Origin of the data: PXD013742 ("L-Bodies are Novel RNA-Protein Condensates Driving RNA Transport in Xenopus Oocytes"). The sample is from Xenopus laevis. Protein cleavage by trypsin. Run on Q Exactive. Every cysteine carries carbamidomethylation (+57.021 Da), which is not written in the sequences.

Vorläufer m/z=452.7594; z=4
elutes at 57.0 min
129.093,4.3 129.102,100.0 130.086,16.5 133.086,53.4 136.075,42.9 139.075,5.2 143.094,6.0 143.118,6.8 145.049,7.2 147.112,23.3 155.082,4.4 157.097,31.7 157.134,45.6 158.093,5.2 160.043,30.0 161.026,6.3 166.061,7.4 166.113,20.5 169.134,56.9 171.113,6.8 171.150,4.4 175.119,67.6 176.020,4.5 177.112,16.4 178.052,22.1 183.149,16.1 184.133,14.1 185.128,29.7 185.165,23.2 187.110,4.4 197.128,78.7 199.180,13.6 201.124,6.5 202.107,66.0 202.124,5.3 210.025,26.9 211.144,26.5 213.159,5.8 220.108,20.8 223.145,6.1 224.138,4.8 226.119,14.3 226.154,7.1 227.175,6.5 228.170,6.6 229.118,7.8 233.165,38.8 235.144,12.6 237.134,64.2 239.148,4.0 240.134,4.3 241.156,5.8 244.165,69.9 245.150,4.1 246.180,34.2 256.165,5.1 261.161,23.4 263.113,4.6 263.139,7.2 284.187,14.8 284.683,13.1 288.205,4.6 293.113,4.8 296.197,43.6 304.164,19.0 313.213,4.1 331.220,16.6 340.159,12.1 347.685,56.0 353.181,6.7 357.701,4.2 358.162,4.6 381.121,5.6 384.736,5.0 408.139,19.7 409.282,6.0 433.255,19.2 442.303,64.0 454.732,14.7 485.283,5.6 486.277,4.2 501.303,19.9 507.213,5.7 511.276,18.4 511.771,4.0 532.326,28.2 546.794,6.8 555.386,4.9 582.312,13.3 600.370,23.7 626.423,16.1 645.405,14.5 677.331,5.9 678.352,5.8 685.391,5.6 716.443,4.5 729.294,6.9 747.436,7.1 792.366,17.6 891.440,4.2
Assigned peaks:
* 175.119 = y1 +R
* 331.220 = y2 +R
* 166.113 = y2²⁺
* 304.164 = y4²⁺ +FE
* 347.685 = y5²⁺ +S
* 454.732 = y7²⁺ +VD
* 511.276 = y8²⁺ +I
* 546.794 = y9²⁺ +A
* 582.312 = y10²⁺ +A
* 237.134 = b2 +VH
* 433.255 = b4 +PV
* 532.326 = b5 +V
* 645.405 = b6 +L
* 716.443 = b7 +A
* 158.093 = y1-NH3
* 677.331 = y5-NH3
* 792.366 = y6-NH3
* 891.440 = y7-NH3
* 256.165 = int LAA
* 296.197 = int PVV
* 409.282 = int PVVL
Best candidate: VHPVVLAAIVDSFERR
Estimated confidence: 0.99
Other possibilities: none
PTMs: none
Elemental formula: C82H134N24O22
Backbone bonds with an ion: 11 of 15
Observed mass: 1807.008 Da
Order taken from the database: V1-H2, P3-V4, V10-D11, F13-E14